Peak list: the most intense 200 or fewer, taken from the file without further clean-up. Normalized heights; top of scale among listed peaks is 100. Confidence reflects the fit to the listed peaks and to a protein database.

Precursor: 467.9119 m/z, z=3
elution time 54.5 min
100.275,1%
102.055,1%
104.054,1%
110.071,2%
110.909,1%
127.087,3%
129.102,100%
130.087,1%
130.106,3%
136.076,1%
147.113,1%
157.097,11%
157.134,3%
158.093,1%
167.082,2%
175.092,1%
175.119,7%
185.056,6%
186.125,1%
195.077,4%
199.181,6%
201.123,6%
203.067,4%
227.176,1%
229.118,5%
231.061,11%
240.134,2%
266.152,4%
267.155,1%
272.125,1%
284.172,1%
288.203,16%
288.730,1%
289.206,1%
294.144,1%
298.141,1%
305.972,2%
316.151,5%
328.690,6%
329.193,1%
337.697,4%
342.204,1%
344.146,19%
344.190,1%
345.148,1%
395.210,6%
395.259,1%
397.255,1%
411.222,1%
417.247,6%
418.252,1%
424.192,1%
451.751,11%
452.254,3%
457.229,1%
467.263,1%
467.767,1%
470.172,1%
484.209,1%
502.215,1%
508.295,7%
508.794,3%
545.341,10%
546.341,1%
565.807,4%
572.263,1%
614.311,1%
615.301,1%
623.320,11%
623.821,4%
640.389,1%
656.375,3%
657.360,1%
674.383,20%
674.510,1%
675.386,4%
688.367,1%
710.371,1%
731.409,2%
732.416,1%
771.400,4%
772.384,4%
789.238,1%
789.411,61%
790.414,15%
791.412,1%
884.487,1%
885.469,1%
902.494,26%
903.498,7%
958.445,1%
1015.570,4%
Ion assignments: y1 175.119, y2 288.203, y3 417.247, y4 545.341, y5 674.383, y5^2 337.697, y6 789.411, y6^2 395.210, y7 902.494, y7^2 451.751, y8 1015.570, y8^2 508.295, y9^2 565.807, y10^2 623.320, b2 157.097, b3 272.125, b11^2 614.311, y1-17 158.093, y5-18 656.375, y5-17 657.360, y5-18^2 328.690, y6-18 771.400, y6-17 772.384, y7-18 884.487, y7-17 885.469, a2 129.102, internal-LI-28 199.181, internal-DL-28 201.123, internal-DD-28 203.067, internal-LI 227.176, internal-DL 229.118, internal-DD 231.061, internal-DLI 342.204, internal-DDL 344.146, internal-DDLI 457.229, internal-DEKE 502.215, imm(E) 102.055, a2 M+1 130.106, y2 M+1 289.206, y5-18^2 M+1 329.193, internal-DDL M+1 345.148, y3 M+1 418.252, y7^2 M+1 452.254, y8^2 M+1 508.794, y4 M+1 546.341, y10^2 M+1 623.821, y5 M+1 675.386, y6 M+1 790.414, y6 M+2 791.412, y7 M+1 903.498
Top candidate: GVDDLIDEKELR
Est. probability: 99%
Theoretical neutral mass: 1400.7147 Da | Error: -0.6 ppm | Explained intensity: 87% | Bond coverage: 10 of 11 | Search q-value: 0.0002 | Organism: Clostridioides difficile | Residues the ladder does not order: G1-V2

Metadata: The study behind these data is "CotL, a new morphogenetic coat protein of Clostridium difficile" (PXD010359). Material from Clostridioides difficile 630 was analysed. The study characterises CotL, a spore coat protein of Clostridioides difficile needed for assembly of the spore coat and exosporium. Shotgun proteomics of purified spores was used to identify spore proteins. Only one run, from strain 630 spores, is deposited here. Sample conditions: strain: 630; material: spores; extract: total spore proteins, urea 8 M. Peptides were produced with trypsin as the protease. Run on Q Exactive HF, fragmented with HCD.